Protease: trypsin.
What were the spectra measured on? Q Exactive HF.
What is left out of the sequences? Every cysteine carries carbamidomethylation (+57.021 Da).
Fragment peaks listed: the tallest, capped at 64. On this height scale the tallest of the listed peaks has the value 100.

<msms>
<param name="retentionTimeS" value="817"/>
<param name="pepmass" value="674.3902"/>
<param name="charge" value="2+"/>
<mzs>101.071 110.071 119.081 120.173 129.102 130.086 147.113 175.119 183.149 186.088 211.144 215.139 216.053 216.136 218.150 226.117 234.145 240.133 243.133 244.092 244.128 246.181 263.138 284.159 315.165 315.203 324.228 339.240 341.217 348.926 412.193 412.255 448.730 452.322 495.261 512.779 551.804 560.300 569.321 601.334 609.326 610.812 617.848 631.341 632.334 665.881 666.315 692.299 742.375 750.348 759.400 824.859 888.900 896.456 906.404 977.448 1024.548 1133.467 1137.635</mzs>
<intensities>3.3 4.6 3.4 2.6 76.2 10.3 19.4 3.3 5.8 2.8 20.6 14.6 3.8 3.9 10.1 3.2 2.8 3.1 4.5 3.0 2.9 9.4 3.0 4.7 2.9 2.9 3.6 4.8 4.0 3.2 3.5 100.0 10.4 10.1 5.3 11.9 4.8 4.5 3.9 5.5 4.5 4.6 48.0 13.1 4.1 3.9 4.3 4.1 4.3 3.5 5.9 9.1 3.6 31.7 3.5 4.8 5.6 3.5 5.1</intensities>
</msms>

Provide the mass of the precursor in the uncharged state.
The expression (m/z − 1.00728) × 2 evaluates to 1346.766 Da.

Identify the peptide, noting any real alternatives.
1. IPLKHQAGEQVK [0.99]

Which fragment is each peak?
129.102  y(1)-H2O+
617.848  y(11)++
896.456  y(8)+
211.144  b(2)+
147.113  y(1)+
631.341  y(6)+
512.779  y(9)++
448.730  y(8)++
130.086  y(1)-NH3+
452.322  b(4)+
246.181  y(2)+
759.400  y(7)+
183.149  a(2)+
1024.548  y(9)+
601.334  b(11)++
1137.635  y(10)+
339.240  int PLK
551.804  b(10)++
110.071  imm(H)
560.300  y(5)+
742.375  y(7)-NH3+
665.881  parent-NH3++
569.321  y(10)++
324.228  b(3)+
101.071  imm(Q)

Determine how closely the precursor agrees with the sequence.
Compared with the calculated m/z (674.3908), the error amounts to -0.9 ppm.

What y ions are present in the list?
y1, y2, y5, y6, y7, y8, y9, y10 and y11.

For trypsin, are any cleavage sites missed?
1, C-terminal to K4.